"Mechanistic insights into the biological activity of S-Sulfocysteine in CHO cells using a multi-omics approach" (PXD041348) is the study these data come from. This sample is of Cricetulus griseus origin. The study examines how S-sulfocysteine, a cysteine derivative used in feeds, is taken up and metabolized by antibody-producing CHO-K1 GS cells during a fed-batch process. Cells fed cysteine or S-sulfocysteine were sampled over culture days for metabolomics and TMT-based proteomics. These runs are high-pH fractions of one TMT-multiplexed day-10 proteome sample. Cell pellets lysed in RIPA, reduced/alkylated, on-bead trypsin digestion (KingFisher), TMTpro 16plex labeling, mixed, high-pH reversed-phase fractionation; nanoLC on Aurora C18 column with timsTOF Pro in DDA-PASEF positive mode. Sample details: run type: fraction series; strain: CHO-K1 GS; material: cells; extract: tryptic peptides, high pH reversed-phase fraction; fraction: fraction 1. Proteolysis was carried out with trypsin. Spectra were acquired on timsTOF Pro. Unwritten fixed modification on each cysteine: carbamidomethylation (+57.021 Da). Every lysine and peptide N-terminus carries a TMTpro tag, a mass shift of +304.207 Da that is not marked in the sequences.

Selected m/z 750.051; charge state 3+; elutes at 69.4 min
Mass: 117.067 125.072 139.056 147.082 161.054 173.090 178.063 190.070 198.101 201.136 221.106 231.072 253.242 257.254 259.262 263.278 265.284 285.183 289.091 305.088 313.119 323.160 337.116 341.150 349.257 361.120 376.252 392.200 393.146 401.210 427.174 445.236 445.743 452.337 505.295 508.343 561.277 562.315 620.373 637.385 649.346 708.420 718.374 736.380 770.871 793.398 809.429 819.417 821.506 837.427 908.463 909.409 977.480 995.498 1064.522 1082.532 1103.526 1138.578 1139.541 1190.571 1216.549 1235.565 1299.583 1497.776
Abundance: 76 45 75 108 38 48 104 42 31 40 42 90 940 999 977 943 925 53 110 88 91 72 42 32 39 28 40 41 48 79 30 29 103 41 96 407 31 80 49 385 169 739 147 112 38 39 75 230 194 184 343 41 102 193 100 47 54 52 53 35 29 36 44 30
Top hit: AEGSSTASSGCQLAEGK
Probability: 0.99
Modified residues: only the fixed ones; Chemical formula: C79[13C]14H156N22[15N]4O35S; Intensity explained: 35%; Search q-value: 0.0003; Observed mass: 2247.131 Da; Stretches of unproven order: G16-K17
Explained peaks: {"y2+": 508.343, "y3+": 637.385, "y4+": 708.420, "y5+": 821.506, "b1+": 376.252, "b2+": 505.295, "b3+": 562.315, "b4+": 649.346, "b5+": 736.380, "b6+": 837.427, "b7+": 908.463, "b8+": 995.498, "b9+": 1082.532, "b10+": 1139.541, "b11+": 1299.583, "b5-H2O+": 718.374, "b6-H2O+": 819.417, "b8-H2O+": 977.480, "b9-H2O+": 1064.522, "a6+": 809.429}